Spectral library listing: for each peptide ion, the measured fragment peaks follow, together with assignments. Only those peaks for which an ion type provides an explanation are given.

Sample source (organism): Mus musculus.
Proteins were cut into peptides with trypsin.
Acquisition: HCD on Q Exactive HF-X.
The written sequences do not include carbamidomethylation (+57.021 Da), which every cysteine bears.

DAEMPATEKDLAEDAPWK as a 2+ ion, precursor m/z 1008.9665
102.056 = 3.8 imm E, 129.102 = 5.0 y1-H2O, 147.113 = 6.8 y1, 159.077 = 8.8 a2,
169.097 = 3.3 internal-PA, 187.072 = 32.5 b2, 256.145 = 5.5 internal-PW-CO, 270.145 = 4.8 internal-PAT,
284.140 = 12.1 internal-PW, 288.120 = 3.4 a3, 316.114 = 100.0 b3, 333.191 = 6.5 y2,
399.188 = 5.7 internal-PATE, 430.246 = 50.9 y3, 447.154 = 12.4 b4, 501.282 = 43.6 y4,
527.280 = 4.9 internal-PATEK, 616.311 = 8.9 y5, 642.311 = 3.4 y11-H2O++, 701.851 = 4.1 y12++,
776.882 = 8.2 y14-H2O++, 785.891 = 88.3 y14++, 816.389 = 7.6 y7, 851.413 = 27.3 y15++,
915.930 = 6.4 y16++, 929.473 = 9.6 y8, 951.453 = 8.9 y17++, 999.967 = 11.6 parent-H2O++,
1000.472 = 19.6 parent-H2O++ M+1, 1044.497 = 13.4 y9, 1088.457 = 6.5 b10, 1172.591 = 12.4 y10,
1201.545 = 5.0 b11, 1272.583 = 5.1 b12, 1301.637 = 8.5 y11, 1402.672 = 8.8 y12,
1473.732 = 5.2 y13, 1516.653 = 12.3 b14, 1570.776 = 37.8 y14, 1587.683 = 7.6 b15
Reliability: 0.99

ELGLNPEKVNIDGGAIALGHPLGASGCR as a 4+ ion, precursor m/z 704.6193
110.072 = 23.2 imm H, 143.118 = 15.7 internal-LG-CO, 171.113 = 13.9 internal-LG, 215.139 = 69.2 a2,
225.124 = 27.8 b2-H2O, 228.134 = 12.9 internal-LN, 243.134 = 22.2 b2, 285.156 = 18.4 internal-GLN,
300.156 = 28.1 b3, 301.114 = 13.8 internal-DGGA, 355.198 = 19.8 internal-PEK, 395.230 = 16.1 b4-H2O,
506.243 = 12.5 y10++, 509.275 = 11.1 b5-H2O, 562.787 = 16.9 y11++, 568.309 = 17.2 internal-PEKVN,
598.305 = 45.6 y12++, 607.262 = 14.4 y6, 654.846 = 25.4 y13++, 681.393 = 11.5 internal-PEKVNI,
688.365 = 15.0 y21+++, 690.366 = 12.7 b13++, 718.875 = 14.9 b14++, 747.386 = 51.6 y16++,
763.732 = 57.6 y23+++, 801.745 = 26.9 y24+++, 804.900 = 63.8 y17++, 817.400 = 100.0 y8,
858.453 = 26.5 y26+++, 861.443 = 14.7 y18++, 918.456 = 34.0 y19++, 954.462 = 13.4 y9,
967.997 = 15.0 y20++, 1011.481 = 27.6 y10
Reliability: 0.99

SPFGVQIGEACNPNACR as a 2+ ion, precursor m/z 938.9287
120.081 = 20.4 imm F, 157.097 = 14.5 a2, 175.119 = 20.7 y1, 185.093 = 14.2 b2,
314.150 = 10.6 b3-H2O, 332.161 = 9.4 b3, 335.150 = 6.8 y2, 389.182 = 31.7 b4,
401.222 = 8.6 internal-PFGV, 406.191 = 7.0 y3, 460.256 = 25.8 a5, 470.244 = 8.2 b5-H2O,
488.250 = 33.5 b5, 529.281 = 7.0 internal-PFGVQ, 598.300 = 12.2 b6-H2O, 616.310 = 28.1 b6,
617.284 = 37.1 y5, 701.403 = 7.1 a7, 729.396 = 22.2 b7, 731.322 = 13.7 y6,
891.358 = 17.9 y7, 895.416 = 7.9 y16++, 929.921 = 9.3 parent-H2O++, 930.424 = 12.6 parent-H2O++ M+1,
962.397 = 27.0 y8, 1091.435 = 12.8 y9, 1148.459 = 100.0 y10, 1261.544 = 44.4 y11,
1372.573 = 10.6 y12-NH3, 1389.606 = 39.9 y12, 1545.685 = 12.4 y14
Reliability: 0.99